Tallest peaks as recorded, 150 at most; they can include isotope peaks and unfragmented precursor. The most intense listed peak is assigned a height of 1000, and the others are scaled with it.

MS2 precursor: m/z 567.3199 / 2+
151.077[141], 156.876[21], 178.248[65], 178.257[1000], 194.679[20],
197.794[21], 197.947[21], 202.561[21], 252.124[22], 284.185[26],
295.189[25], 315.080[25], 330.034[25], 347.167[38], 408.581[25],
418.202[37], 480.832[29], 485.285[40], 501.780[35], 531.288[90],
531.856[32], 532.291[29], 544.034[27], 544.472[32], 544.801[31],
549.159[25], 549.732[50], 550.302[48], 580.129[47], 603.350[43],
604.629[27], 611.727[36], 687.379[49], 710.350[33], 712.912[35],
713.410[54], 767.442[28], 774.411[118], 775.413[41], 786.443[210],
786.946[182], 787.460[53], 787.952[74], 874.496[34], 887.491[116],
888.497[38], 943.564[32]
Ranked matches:
1) VFISGVIARGD (prob. 0.99)
Molecular formula: C51H84N14O15
Bonds covered: 7 of 10
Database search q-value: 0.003
Source protein: Death-associated protein 1 (DAP, P51397)
Neutral mass: 1132.625 Da
Stretches of unproven order: V1-F2, G5-V6, G10-D11
Peak labels: 347.17: y3, 418.20: y4, 531.29: y5, 687.38: y7, 774.41: y8, 887.49: y9, 603.35: b6, 787.46: b8, 943.56: b9, 532.29: y5 M+1, 775.41: y8 M+1, 888.50: y9 M+1

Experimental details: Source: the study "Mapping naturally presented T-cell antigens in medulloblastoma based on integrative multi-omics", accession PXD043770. The sample originates from Homo sapiens. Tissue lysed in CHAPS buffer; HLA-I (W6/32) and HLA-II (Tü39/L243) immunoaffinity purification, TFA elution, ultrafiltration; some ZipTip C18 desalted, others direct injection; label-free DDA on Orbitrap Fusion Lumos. Recorded for this sample: material: brain tumor tissue; clinical group: medulloblastoma; extract: HLA class I immunoprecipitation (W6/32). The peptides were analyzed without enzymatic digestion. Instrument used: Orbitrap Fusion Lumos. Fragmentation used: CID.